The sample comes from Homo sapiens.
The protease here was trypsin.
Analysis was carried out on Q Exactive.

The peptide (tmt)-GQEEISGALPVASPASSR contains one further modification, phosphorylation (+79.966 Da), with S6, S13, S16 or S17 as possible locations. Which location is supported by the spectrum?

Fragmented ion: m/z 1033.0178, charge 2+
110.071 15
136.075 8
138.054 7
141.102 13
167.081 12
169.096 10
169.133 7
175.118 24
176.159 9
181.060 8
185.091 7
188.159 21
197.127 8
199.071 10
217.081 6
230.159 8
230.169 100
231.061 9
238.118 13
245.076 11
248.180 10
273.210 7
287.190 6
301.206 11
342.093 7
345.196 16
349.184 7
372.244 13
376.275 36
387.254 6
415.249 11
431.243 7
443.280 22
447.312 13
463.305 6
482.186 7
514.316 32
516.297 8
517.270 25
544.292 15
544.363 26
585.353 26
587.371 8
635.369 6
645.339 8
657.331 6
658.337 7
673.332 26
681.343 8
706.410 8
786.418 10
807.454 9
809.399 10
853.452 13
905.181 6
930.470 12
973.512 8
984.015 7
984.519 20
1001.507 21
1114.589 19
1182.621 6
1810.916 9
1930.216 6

It is on S13, making the peptide (tmt)-GQEEISGALPVAS(ph)PASSR. There is a fit between y3 at 349.184 and y5 at 517.270 and S13, and none between y3 at 349.184 and y5 at 517.270 and S16. Looking at y3 at 349.184 and y5 at 517.270, the match is with S13, not with S17. b7 at 930.470, b8 at 1001.507 and b9 at 1114.589 can be explained by S13 but not by S6.

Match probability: 90%
Interpreted peaks:
175.12,y1
230.17,cleaved tag
287.19,b1
349.18,y3
387.25,a2
415.25,b2
516.30,a3
517.27,y5
544.29,b3
645.34,a4
657.33,y7-H3PO4
673.33,b4
786.42,b5
853.45,y9-H3PO4
930.47,b7
973.51,a8
984.02,prec-H3PO4(2+)
1001.51,b8
1114.59,b9